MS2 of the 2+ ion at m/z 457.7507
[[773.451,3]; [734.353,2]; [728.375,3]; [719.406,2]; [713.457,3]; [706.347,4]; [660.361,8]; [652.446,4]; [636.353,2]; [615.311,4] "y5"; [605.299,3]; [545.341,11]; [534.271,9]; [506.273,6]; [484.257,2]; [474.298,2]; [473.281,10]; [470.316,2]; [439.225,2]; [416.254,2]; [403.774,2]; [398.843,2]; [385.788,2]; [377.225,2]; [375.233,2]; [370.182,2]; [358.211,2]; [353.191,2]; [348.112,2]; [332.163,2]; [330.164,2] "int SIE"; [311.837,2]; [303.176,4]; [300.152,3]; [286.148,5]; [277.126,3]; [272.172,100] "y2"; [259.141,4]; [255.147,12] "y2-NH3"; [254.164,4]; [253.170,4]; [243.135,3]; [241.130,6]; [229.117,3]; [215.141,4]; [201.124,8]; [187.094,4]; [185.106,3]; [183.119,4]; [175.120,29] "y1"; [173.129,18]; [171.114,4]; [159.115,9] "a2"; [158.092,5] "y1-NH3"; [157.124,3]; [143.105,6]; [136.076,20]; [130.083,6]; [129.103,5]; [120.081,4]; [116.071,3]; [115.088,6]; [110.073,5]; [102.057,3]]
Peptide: VSIEVDPR (0.90)
Mods: none; Elemental formula: C39H67N11O14; Matched intensity: 39%; Bond coverage: 3 of 7; From protein: Transaldolase (tal, Q8NQ64); Neutral mass: 913.487 Da; Stretches of unproven order: V1-I3, E4-D6

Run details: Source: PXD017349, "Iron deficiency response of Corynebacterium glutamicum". The sample was sourced from Corynebacterium glutamicum ATCC 13032. Sample details: strain: ATCC 13032; genotype: wild type; material: cells; medium: glucose minimal medium; time: late exponential phase; treatment: regular iron; dose: 36 µM iron. Digestion enzyme: trypsin. Spectra were acquired on TripleTOF 6600.